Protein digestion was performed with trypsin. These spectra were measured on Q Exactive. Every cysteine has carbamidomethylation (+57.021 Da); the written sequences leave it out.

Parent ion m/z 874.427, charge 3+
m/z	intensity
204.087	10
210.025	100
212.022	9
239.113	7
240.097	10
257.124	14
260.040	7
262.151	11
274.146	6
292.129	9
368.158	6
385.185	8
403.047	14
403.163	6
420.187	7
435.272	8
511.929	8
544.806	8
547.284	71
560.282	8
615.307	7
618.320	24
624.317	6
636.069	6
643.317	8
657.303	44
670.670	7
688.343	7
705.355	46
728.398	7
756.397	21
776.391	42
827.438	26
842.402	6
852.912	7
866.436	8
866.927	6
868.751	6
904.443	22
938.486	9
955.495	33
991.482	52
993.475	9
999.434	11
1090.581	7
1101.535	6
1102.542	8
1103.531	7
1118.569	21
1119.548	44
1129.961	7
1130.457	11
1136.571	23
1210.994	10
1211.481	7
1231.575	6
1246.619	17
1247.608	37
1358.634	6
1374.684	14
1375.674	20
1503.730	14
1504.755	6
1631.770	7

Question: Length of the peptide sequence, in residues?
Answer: 23 residues long.

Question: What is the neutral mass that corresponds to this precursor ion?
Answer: Evaluating 3 × (m/z − 1.00728) gives 2620.259 Da.

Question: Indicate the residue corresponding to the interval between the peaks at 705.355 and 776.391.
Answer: The gap equals 71.036 and corresponds to alanine (A), which has a residue mass of 71.037.

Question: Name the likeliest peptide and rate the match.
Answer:
1) ETRQQLAQYQQQQSQASAPSTSR, probability 0.99

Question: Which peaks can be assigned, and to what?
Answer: [(257.124, "int(QQ)"), (262.151, "y2"), (274.146, "y5^2"), (292.129, "int(QY)"), (385.185, "int(QQQ)"), (420.187, "int(QYQ)"), (547.284, "y5"), (560.282, "y11^2"), (615.307, "b10-NH3^2"), (618.320, "y6"), (643.317, "b5"), (688.343, "y13^2"), (705.355, "y7"), (756.397, "b6"), (776.391, "y8"), (827.438, "b7"), (868.751, "prec-NH3^3"), (904.443, "y9"), (938.486, "b8-NH3"), (955.495, "b8"), (991.482, "y10"), (993.475, "b17-H2O^2"), (1101.535, "b9-NH3"), (1102.542, "b9-NH3 13C"), (1118.569, "b9"), (1119.548, "y11"), (1246.619, "b10"), (1247.608, "y12"), (1358.634, "y13-NH3"), (1374.684, "b11"), (1375.674, "y13"), (1503.730, "y14")]